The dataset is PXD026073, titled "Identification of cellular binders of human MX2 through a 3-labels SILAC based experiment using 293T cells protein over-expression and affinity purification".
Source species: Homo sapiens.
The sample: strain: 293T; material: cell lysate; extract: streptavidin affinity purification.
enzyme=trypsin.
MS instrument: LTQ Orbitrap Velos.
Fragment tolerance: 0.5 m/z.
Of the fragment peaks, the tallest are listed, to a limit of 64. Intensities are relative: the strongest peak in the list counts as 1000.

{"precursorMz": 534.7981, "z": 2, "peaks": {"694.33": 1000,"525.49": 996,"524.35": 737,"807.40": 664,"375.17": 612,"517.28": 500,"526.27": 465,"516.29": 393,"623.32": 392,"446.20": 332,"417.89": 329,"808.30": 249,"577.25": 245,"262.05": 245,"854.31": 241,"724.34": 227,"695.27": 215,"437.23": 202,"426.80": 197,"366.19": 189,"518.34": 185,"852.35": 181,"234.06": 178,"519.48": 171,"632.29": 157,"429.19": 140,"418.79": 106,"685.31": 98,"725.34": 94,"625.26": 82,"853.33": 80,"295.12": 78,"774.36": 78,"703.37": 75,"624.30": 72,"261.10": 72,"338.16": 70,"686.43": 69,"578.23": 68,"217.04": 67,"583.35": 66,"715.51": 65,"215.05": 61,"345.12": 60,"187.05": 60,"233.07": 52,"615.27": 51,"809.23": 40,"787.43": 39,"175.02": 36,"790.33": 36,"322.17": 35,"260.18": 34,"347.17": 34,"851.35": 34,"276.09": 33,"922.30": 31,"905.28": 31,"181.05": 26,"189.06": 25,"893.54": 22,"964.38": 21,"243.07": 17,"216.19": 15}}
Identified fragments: y1 = 181.05; y2 = 295.12; y3 = 366.19; y4 = 437.23; y5 = 524.35; y6 = 623.32; y7 = 694.33; y8 = 807.40; b2 = 262.05; b3 = 375.17; b4 = 446.20; b6 = 632.29; b7 = 703.37; b8 = 774.36; y8-NH3 = 790.33; b4-NH3 = 429.19; b6-NH3 = 615.27; b7-H2O = 685.31; a2 = 234.06; a3 = 347.17; precursor-H2O²⁺ = 525.49; y6 iso1 = 624.30; y7 iso1 = 695.27; y8 iso1 = 808.30
Peptide: NFIAVSAANR[+6.0201]
Confidence: 99%
Monoisotopic mass: 1067.5819 Da
Precursor mass error: -0.3 ppm
Intensity explained: 60%
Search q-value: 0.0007
Taxon: Homo sapiens
Order taken from the database: N1-F2